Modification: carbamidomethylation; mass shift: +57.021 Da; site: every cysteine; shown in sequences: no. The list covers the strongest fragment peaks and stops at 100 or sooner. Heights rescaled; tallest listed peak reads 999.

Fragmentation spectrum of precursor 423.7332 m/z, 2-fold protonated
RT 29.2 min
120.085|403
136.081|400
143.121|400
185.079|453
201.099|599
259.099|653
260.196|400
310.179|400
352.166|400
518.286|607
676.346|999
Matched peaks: [(260.20, "y2 +IK"), (518.29, "y4 +EE"), (676.35, "y6 +SA")]
Sequences that fit:
* GLSAEEIK | good, 90%
Modified residues: none
Molecular formula: C36H63N9O14
Mass error: +2.8 ppm
Backbone bonds with an ion: 3 of 7
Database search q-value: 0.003
Order not shown by the fragments: G1-L2, S3-A4, I7-K8

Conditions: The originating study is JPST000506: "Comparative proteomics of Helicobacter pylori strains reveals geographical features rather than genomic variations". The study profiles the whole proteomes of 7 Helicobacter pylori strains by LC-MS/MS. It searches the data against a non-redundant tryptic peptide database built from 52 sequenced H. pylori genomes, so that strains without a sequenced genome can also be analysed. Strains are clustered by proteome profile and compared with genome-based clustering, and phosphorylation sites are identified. Sample conditions: organism: Helicobacter pylori. The sample was digested using trypsin.